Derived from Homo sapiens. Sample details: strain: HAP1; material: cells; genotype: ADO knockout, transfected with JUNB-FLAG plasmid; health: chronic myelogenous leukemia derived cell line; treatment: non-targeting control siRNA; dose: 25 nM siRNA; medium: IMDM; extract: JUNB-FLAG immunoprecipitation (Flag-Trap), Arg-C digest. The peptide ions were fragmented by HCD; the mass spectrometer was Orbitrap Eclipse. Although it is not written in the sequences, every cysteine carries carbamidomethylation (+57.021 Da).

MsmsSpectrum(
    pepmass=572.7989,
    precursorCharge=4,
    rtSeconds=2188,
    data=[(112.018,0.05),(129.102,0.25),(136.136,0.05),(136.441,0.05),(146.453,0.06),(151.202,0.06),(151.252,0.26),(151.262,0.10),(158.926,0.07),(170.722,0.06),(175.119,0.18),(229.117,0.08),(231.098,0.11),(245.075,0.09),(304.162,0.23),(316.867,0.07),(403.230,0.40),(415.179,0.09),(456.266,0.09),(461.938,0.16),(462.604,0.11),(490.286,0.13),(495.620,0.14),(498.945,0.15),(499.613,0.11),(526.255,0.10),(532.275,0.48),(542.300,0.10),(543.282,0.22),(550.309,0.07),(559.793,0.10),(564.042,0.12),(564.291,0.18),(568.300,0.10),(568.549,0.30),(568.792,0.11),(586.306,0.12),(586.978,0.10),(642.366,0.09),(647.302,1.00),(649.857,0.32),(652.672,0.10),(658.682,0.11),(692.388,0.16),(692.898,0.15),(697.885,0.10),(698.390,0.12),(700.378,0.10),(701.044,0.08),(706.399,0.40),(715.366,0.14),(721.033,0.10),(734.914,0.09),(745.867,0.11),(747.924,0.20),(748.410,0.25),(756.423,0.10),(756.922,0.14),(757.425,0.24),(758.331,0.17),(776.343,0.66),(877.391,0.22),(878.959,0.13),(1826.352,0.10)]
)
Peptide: KADIDLTKRAGELTEDEVER
P(correct): 99%
Formula: C95H162N28O37
Bonds covered: 10 of 19
From protein: Small ribosomal subunit protein uS13 (RPS18, P62269)
Protein positions: 47-66
Order not fixed by the main ion series: K1-D3, I4-D5, L6-E12
Assignments: y(5) at 647.302, y(6) at 776.343, y(4) at 532.275, y(3) at 403.230, b(13)(2+) at 706.399, b(12)(2+) at 649.857, precursor-NH3(4+) at 568.549, b(14)-NH3(2+) at 748.410, b(14)(2+)+i at 757.425, y(2) at 304.162, y(7) at 877.391, b(5) at 543.282, b(14)-H2O(2+) at 747.924, y(1) at 175.119, y(6)-H2O at 758.331, b(14)(2+) at 756.922, b(16)(2+) at 878.959, b(16)(3+) at 586.306, b(13)-NH3(2+)+i at 698.390, internal TE at 231.098, y(17)(3+) at 658.682, b(5)-NH3 at 526.255, b(13)-NH3(2+) at 697.885, precursor-H2O(4+) at 568.300, internal ED at 245.075, internal DI at 229.117